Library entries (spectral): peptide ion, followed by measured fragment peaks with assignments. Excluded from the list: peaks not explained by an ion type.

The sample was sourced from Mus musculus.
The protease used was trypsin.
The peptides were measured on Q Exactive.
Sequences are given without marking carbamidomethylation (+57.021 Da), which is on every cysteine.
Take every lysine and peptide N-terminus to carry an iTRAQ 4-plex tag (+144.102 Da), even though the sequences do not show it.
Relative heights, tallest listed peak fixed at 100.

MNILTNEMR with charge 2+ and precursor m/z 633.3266
(145.108) 100 <tag ion>
(158.092) 17 <y_1-NH3>
(175.119) 59 <y_1>
(248.154) 14 <a_1>
(276.150) 19 <b_1>
(289.133) 14 <y_2-NH3>
(306.159) 66 <y_2>
(341.219) 7 <internal NIL>
(345.141) 10 <internal TNE>
(362.198) 6 <a_2>
(390.193) 53 <b_2>
(435.202) 6 <y_3>
(458.224) 7 <internal LTNE>
(475.282) 32 <a_3>
(503.277) 45 <b_3>
(532.219) 10 <y_4-NH3>
(549.244) 8 <y_4>
(616.361) 17 <b_4>
(650.293) 32 <y_5>
(699.400) 7 <b_5-H2O>
(746.352) 6 <y_6-NH3>
(763.378) 50 <y_6>
(876.462) 24 <y_7>
(973.478) 9 <y_8-NH3>
(990.504) 57 <y_8>
Conf.: 0.99